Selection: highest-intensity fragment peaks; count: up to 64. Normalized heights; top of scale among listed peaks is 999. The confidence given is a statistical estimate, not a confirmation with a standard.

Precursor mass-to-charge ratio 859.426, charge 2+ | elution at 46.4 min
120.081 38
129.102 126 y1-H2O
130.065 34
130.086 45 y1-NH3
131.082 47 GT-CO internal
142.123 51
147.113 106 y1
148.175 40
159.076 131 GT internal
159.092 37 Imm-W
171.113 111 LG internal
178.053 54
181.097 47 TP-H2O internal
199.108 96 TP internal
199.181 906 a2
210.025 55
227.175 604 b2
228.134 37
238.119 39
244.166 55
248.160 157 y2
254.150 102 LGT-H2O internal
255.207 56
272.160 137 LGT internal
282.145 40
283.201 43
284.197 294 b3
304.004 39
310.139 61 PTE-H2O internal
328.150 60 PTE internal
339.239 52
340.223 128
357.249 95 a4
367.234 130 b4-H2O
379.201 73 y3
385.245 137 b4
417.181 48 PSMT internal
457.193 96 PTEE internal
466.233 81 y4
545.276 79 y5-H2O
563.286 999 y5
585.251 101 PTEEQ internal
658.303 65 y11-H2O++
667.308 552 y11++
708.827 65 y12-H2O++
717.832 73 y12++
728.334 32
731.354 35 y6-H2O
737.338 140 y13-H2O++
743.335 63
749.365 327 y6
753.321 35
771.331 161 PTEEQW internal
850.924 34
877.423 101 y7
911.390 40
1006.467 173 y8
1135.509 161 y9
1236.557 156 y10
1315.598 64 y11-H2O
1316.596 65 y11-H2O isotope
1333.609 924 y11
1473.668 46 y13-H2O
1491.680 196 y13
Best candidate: LLGTPTEEQWPSMTK (prob. 0.99)
Molecular formula: C76H120N18O25S | Theoretical neutral mass: 1716.8393 Da | Share of listed intensity explained: 89% | Species: Homo sapiens | Neutral mass: 1716.837 Da | Residues whose order the peaks leave open: none

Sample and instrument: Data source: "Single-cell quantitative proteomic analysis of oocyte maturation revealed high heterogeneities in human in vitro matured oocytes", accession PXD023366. Source organism: Homo sapiens. Recorded for this sample: material: oocyte (single cell); time: metaphase II; treatment: in vitro maturation. Protease used: trypsin. Tandem mass spectra were obtained on Q Exactive HF by means of HCD fragmentation.